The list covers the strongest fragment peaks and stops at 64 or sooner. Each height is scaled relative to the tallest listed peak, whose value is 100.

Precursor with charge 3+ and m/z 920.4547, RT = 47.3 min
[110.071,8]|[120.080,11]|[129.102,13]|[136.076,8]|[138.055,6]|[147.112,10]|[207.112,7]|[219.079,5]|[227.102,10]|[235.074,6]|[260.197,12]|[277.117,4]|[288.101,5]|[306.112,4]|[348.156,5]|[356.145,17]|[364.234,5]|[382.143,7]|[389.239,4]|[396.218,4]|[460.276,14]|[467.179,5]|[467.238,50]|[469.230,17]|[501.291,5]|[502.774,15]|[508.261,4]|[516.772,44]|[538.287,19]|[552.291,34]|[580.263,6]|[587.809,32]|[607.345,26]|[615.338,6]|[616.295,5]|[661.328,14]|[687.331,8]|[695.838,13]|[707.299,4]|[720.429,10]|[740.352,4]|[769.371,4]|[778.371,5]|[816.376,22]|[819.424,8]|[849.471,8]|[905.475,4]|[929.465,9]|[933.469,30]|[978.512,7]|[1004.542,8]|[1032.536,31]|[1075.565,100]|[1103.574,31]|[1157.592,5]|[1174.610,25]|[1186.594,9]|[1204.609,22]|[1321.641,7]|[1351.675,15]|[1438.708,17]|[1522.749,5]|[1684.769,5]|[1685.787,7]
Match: LIHHNGFNVAAM(ox)SFEPEEIFAEIK (0.99)
Mods: oxidation on M12 | Formula: C126H187N31O37S | Theoretical neutral mass: 2758.3425 Da | Error: -0.1 ppm | Intensity explained: 88% | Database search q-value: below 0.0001 | Measured neutral mass: 2758.342 Da
Annotated peaks: 147.112 = y(1); 260.197 = y(2); 389.239 = y(3); 460.276 = y(4); 607.345 = y(5); 720.429 = y(6); 849.471 = y(7); 978.512 = y(8); 1075.565 = y(9); 538.287 = y(9)++; 1204.609 = y(10); 1351.675 = y(11); 1438.708 = y(12); 364.234 = b(3); 501.291 = b(4); 615.338 = b(5); 819.424 = b(7); 933.469 = b(8); 467.238 = b(8)++; 1032.536 = b(9); 516.772 = b(9)++; 1103.574 = b(10); 552.291 = b(10)++; 1174.610 = b(11); 587.809 = b(11)++; 1321.641 = b(12); 661.328 = b(12)++; 778.371 = b(14)++; 129.102 = y(1)-H2O; 1186.594 = y(10)-H2O; 508.261 = b(9)-NH3++; 1157.592 = b(11)-NH3; 695.838 = b(13)-H2O++; 769.371 = b(14)-H2O++; 905.475 = a(8); 1004.542 = a(9); 219.079 = int(AM(ox)); 227.102 = int(EP); 235.074 = int(M(ox)S); 277.117 = int(FE); 288.101 = int(AM(ox)S-H2O); 306.112 = int(AM(ox)S); 348.156 = int(FAE); 356.145 = int(EPE); 382.143 = int(M(ox)SF); 469.230 = int(PEEI); 616.295 = int(PEEIF); 687.331 = int(PEEIFA); 110.071 = immonium H; 120.080 = immonium F

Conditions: In terms of species, the sample is from Prevotella intermedia ATCC 25611 = DSM 20706. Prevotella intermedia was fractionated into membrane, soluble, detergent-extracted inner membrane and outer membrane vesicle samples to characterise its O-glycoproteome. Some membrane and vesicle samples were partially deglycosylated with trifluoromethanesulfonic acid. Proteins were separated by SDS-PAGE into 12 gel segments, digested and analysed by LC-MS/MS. Conditions of this sample: strain: ATCC 25611. Protease used: trypsin. Analysis was carried out on Orbitrap Fusion Lumos.